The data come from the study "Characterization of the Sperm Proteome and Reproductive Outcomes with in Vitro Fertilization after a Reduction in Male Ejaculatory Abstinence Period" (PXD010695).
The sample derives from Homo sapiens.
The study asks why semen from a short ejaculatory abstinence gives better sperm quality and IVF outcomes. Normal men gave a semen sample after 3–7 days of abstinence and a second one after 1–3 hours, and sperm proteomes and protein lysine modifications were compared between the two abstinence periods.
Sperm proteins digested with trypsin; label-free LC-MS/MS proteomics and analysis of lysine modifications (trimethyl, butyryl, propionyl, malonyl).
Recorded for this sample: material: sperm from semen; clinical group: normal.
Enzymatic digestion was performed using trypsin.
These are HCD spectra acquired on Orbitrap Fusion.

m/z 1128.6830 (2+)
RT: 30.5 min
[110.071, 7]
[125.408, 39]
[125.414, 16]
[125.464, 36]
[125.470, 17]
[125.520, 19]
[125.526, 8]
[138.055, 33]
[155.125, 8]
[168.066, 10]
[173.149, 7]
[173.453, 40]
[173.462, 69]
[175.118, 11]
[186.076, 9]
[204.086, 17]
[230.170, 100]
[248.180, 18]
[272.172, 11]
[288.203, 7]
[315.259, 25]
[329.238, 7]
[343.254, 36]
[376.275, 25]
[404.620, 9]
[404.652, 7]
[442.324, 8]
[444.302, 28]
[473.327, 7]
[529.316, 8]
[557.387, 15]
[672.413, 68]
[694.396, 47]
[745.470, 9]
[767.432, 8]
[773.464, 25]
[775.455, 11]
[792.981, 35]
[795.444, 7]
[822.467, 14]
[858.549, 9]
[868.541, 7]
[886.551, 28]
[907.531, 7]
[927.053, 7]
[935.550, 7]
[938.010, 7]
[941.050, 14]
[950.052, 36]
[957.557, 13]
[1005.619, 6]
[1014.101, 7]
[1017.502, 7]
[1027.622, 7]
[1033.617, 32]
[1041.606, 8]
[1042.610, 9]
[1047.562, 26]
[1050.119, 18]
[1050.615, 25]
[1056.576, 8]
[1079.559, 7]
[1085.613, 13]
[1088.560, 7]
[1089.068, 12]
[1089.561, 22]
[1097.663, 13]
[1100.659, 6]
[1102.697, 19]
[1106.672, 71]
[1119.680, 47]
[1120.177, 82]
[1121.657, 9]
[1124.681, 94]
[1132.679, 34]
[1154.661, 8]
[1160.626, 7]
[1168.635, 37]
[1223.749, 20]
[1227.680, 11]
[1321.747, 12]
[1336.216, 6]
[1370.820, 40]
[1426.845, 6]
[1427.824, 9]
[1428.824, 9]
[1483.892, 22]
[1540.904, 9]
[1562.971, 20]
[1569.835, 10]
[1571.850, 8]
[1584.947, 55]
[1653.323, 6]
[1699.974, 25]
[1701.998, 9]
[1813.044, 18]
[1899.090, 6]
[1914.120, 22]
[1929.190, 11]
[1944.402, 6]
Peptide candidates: none found